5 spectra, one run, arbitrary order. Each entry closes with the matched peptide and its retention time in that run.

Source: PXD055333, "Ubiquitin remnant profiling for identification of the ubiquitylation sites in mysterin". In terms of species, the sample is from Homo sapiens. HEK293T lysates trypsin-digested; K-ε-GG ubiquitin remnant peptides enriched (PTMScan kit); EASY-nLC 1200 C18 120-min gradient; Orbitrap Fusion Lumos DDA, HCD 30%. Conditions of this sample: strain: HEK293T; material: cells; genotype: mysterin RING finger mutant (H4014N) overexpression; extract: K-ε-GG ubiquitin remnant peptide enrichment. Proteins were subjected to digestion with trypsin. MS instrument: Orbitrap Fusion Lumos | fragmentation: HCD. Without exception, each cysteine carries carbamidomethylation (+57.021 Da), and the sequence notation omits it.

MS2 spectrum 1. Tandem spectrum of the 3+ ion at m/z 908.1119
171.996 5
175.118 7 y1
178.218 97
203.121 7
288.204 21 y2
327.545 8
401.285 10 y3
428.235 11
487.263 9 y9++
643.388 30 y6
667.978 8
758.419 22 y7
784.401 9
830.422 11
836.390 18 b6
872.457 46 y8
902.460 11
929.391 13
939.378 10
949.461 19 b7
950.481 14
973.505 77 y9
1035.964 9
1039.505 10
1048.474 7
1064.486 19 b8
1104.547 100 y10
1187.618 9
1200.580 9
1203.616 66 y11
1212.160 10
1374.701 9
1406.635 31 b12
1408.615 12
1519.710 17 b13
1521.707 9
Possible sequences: {"SMMK(gg)MLLDPMGGIVMTNDGNAILR": 0.99}
Eluted at 98.9 min

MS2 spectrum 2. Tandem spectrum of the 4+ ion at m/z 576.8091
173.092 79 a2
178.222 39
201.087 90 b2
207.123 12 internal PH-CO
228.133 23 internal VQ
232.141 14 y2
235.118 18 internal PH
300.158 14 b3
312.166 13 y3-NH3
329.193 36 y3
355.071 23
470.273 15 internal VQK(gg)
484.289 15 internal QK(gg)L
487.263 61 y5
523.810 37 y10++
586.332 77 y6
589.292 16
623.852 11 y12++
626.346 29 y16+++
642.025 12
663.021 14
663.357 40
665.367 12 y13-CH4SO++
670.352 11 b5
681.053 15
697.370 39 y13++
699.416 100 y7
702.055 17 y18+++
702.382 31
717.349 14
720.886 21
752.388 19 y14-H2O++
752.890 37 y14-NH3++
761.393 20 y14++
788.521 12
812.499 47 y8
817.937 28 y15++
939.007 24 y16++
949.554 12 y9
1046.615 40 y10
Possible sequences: {"AEVQK(gg)LQM(ox)EAPHIIVGTPGR": 0.99}
Eluted at 62.0 min

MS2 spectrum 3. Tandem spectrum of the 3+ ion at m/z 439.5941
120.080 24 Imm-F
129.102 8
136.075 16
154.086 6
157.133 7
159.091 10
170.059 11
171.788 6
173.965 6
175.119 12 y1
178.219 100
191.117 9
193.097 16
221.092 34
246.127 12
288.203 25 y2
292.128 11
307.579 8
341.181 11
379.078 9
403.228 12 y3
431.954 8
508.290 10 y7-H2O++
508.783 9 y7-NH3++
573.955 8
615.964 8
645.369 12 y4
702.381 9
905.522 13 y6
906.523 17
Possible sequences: {"VAIQFLK(gg)DIR": 0.99}
Eluted at 69.0 min

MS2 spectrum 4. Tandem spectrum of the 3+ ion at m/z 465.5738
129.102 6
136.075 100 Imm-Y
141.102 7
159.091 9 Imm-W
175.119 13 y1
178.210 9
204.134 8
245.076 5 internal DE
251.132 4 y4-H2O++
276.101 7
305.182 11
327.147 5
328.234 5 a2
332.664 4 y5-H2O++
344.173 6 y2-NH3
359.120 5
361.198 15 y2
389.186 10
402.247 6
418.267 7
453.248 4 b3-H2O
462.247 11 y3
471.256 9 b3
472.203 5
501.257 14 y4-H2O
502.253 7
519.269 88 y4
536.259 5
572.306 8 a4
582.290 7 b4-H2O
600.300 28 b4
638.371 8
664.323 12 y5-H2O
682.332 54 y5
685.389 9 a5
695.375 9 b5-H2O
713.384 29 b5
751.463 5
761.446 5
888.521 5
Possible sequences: {"K(gg)LDELYGTWR": 0.99}
Probable co-eluting peptide: LGAQSVYHLHIHVLGGR (4+), giving y4 402.247, y6 638.371, y7 751.463, y8 888.521
Eluted at 61.3 min

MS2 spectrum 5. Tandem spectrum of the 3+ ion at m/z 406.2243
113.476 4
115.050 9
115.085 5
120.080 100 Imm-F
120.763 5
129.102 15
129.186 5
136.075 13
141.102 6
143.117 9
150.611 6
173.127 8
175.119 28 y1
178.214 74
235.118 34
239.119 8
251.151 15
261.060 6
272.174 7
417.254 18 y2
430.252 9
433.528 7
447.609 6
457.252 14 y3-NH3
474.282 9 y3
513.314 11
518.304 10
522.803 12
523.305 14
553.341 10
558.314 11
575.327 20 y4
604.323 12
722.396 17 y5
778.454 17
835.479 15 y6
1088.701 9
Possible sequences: {"FPHLFTGK(gg)R": 0.99}
Eluted at 48.5 min